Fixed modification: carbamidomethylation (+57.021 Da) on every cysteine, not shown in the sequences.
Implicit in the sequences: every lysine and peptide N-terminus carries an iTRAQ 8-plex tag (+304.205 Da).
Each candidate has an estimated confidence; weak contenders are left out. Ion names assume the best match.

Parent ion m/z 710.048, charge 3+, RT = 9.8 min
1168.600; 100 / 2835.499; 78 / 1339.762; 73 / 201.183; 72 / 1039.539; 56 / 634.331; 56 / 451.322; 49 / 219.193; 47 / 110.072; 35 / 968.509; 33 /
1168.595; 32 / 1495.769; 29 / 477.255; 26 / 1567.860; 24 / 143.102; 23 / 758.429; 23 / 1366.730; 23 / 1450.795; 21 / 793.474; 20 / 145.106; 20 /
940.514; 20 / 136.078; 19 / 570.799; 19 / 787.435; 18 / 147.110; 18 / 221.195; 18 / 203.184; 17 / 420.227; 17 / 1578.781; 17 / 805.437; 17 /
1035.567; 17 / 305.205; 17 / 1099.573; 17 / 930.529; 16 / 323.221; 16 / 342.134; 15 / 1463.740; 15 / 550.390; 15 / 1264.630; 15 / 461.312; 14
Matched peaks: 451.322 is y1, 110.072 is imm H, 477.255 is b2, 758.429 is b5, 793.474 is y4, 1578.781 is b12, 1099.573 is b8, 930.529 is y5, 1463.740 is b11, 550.390 is y2
Best hit: GDAPLPDEVHQDVK [99%]
Mods: only the fixed ones
Theoretical neutral mass: 2127.1422 Da
Share of listed intensity explained: 20%
Measured neutral mass: 2127.122 Da
Residues whose order the peaks leave open: G1-D2, A3-L5, P6-E8

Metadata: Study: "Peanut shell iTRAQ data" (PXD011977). The origin of the sample is Arachis hypogaea. Sample details: run type: fraction series; material: shell; extract: high-pH reversed-phase peptide fraction; itraq channels: mixed treatment conditions. Proteolytic enzyme: trypsin. Spectra from TripleTOF 5600.